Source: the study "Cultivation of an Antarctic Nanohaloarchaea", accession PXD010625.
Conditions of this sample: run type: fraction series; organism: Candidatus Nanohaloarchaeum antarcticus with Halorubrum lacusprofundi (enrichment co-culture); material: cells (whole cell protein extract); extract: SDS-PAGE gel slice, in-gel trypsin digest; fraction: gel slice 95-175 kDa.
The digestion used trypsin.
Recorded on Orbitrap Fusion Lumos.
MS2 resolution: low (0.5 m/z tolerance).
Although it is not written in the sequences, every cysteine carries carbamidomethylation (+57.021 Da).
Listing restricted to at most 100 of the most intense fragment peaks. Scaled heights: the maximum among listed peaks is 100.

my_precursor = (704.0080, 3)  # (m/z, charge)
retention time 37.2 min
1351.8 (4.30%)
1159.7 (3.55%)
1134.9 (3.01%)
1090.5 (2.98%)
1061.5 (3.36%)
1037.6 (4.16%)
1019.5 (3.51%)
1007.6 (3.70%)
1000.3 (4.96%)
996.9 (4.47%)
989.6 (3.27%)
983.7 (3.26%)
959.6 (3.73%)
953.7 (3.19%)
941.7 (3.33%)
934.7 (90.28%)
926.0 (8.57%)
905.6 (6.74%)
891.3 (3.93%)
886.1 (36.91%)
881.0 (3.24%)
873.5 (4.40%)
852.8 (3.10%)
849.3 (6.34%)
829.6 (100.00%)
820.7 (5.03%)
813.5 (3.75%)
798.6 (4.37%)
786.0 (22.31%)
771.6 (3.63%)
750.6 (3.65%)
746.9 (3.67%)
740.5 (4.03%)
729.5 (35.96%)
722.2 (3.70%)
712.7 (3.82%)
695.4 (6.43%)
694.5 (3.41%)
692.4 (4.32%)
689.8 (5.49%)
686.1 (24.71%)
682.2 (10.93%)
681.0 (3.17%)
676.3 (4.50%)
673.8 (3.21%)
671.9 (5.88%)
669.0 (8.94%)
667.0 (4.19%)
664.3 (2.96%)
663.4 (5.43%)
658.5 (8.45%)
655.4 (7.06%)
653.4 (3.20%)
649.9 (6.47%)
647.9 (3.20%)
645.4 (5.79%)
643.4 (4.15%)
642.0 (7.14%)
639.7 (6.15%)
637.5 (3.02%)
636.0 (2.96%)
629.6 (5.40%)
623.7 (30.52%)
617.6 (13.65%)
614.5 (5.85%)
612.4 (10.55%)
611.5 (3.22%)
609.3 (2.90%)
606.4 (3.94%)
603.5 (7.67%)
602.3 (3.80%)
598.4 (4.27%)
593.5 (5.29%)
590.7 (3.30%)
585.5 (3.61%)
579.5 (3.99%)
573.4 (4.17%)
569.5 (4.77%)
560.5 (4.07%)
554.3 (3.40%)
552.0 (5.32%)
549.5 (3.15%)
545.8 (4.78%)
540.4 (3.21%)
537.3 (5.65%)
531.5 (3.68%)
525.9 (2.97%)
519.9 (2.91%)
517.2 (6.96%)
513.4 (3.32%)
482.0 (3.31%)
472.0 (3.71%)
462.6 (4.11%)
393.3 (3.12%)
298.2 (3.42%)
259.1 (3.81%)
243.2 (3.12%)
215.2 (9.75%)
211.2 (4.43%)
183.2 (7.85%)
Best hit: EIPLSISFGEFEEDGERR
How sure: almost certain
Runners-up: none in contention
Molecular formula: C92H140N24O33; Calculated mass: 2109.0015 Da; Explained intensity: 50%; Bonds covered: 9 of 17; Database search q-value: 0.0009; Order not fixed by the main ion series: E1-I2, G9-E10, F11-D14, G15-R18
Explained peaks:
829.6  y14 2+
934.7  y16 2+
886.1  y15 2+
729.5  y12 2+
623.7  y16 3+
686.1  y11 2+
786.0  y13 2+
612.4  y10 2+
215.2  a2
517.2  y4
1037.6  y8
1019.5  y8-H2O
540.4  b5
653.4  b6
243.2  b2